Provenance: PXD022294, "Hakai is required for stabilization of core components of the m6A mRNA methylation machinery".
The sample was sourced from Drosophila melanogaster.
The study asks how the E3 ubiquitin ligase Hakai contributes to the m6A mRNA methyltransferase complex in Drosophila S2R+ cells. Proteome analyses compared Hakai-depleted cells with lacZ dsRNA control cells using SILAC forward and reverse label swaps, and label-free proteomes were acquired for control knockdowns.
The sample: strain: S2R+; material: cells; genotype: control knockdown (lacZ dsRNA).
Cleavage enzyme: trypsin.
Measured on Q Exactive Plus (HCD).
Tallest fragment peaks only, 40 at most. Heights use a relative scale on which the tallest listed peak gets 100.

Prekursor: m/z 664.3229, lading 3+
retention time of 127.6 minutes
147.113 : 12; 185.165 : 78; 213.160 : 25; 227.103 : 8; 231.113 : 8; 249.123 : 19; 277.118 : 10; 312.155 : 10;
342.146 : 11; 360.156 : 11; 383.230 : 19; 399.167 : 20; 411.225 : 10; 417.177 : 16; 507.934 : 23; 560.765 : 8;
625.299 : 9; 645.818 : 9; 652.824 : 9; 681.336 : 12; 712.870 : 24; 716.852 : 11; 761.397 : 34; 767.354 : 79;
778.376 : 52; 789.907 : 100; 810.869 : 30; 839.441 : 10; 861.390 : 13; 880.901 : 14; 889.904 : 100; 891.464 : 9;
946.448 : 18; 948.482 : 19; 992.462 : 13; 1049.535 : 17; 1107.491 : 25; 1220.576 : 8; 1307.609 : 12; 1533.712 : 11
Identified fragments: y1+ +K = 147.11; y7+ = 992.46; y8+ +D = 1107.49; y9+ +I = 1220.58; y10+ +S = 1307.61; y12+ +PE = 1533.71; y12++ = 767.35; y13++ +S = 810.87; y14++ +T = 861.39; y15++ +G = 889.90; y16++ +L = 946.45; b2+ +VL = 213.16; y15-H2O++ = 880.90; a2+ = 185.17; int(PE) = 227.10
Best hit: VLGTSPESIDC(nem)AENRFK
Reliability: 99%
Next best: none
Mods: N-ethylmaleimide on C11; Chemical formula: C85H135N23O30S; Mass error: +0.1 ppm